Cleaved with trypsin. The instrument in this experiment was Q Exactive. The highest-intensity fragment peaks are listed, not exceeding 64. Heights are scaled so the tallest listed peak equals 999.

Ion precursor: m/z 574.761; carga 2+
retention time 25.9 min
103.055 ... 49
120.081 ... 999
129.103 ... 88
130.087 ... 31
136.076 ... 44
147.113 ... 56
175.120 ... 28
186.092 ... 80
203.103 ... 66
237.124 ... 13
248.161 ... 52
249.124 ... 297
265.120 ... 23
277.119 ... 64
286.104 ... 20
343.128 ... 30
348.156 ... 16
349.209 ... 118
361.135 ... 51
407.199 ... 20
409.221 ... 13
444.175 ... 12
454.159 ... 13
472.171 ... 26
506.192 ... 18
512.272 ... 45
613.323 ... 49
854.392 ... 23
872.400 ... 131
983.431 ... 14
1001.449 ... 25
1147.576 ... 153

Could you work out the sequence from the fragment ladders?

The precursor is at m/z 574.761, its charge is 2+, and its neutral mass is 1147.507 Da.

In the y series, reading runs from the C-terminus and begins at water plus a proton (19.018):
y1 147.113: +128.095 = K
y2 248.161: +101.048 = T
y3 349.209: +101.048 = T
y4 512.272: +163.063 = Y
y5 613.323: +101.051 = T
y? 872.400: +259.077 = unidentified residues
y? 1001.449: +129.049 = E
The whole peptide (MH+) lies 147.07 above the last y ion, matching F

Combined: FE(259.077 Da)TYTTK. These steps give only the mass of each gap.

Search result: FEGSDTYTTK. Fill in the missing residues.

GSD weighs 259.080, for the gap of 259.077.
Peptide mass: 1147.503 Da (calculated).

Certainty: 0.99
Labelled peaks:
imm F: 120.081
y1-18: 129.103
y1-17: 130.087
imm Y: 136.076
y1: 147.113
TT internal: 203.103
TY-28 internal: 237.124
y2: 248.161
a2: 249.124
TY internal: 265.120
b2: 277.119
y3: 349.209
GSDT internal: 361.135
y4: 512.272
y5: 613.323
y8-18: 854.392
y8: 872.400
y9-18: 983.431
y9: 1001.449